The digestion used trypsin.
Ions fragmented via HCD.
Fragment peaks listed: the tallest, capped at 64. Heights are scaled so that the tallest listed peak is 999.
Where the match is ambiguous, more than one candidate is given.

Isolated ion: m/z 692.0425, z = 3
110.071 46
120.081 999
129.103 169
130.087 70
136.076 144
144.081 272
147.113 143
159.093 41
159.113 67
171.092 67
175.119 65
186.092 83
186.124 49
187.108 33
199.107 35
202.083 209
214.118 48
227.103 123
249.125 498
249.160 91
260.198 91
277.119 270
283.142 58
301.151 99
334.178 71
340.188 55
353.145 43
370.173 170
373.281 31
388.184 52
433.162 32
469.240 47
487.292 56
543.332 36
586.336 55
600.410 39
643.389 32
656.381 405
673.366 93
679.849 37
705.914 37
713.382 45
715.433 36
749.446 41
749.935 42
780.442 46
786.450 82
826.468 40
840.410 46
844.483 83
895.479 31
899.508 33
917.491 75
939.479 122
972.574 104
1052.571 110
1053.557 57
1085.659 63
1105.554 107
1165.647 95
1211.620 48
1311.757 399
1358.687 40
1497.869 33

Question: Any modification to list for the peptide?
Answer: The answer is no.

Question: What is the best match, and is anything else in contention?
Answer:
1. FESNVSVPEIKEDQVLIK, probability 99%

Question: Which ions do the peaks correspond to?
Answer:
147.11,y1
260.20,y2
373.28,y3
600.41,y5
715.43,y6
844.48,y7
972.57,y8
1085.66,y9
543.33,y9(2+)
1311.76,y11
656.38,y11(2+)
705.91,y12(2+)
1497.87,y13
899.51,y16(2+)
277.12,b2
129.10,y1-18
130.09,y1-17
826.47,y7-18
249.13,a2
159.11,VS-28 internal
186.12,NV-28 internal
187.11,VS internal
199.11,PE-28 internal
202.08,SN internal
214.12,NV internal
227.10,PE internal
283.14,SNV-18 internal
301.15,SNV internal
340.19,PEI internal
388.18,SNVS internal
120.08,imm. F